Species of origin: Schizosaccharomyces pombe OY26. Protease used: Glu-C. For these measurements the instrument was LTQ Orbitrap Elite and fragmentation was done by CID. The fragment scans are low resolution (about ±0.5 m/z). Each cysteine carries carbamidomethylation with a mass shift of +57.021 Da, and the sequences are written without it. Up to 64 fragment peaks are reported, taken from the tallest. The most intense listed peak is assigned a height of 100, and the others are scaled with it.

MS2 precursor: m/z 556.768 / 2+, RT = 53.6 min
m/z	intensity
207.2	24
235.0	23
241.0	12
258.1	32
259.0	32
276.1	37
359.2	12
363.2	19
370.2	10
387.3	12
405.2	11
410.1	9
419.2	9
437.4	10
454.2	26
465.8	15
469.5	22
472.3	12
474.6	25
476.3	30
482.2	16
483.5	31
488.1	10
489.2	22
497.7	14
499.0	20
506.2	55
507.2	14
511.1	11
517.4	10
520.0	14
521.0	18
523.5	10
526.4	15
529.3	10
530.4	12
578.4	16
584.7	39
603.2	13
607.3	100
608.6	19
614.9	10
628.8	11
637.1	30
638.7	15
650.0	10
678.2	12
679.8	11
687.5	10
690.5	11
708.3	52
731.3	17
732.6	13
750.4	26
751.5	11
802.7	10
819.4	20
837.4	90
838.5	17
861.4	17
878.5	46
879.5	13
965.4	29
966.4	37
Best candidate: YAKLMTEQE
Reliability: 0.99
PTMs: none
Formula: C48H77N11O17S
Matched intensity: 53%
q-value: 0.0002
Protein match: Ankyrin repeat-containing protein P1E11.10 (SPCP1E11.10, Q9UU77)
Position in protein: 143-151
Precursor neutral mass: 1111.521 Da
Assignments: 207.2 [a2], 235.0 [b2], 276.1 [y2], 363.2 [b3], 405.2 [y3], 476.3 [b4], 483.5 [b8++], 489.2 [y4-NH3], 506.2 [y4], 507.2 [y4 M+1], 607.3 [b5], 637.1 [y5], 690.5 [b6-H2O], 708.3 [b6], 750.4 [y6], 751.5 [y6 M+1], 819.4 [b7-H2O], 837.4 [b7], 838.5 [b7 M+1], 861.4 [y7-NH3], 878.5 [y7], 879.5 [y7 M+1], 965.4 [b8]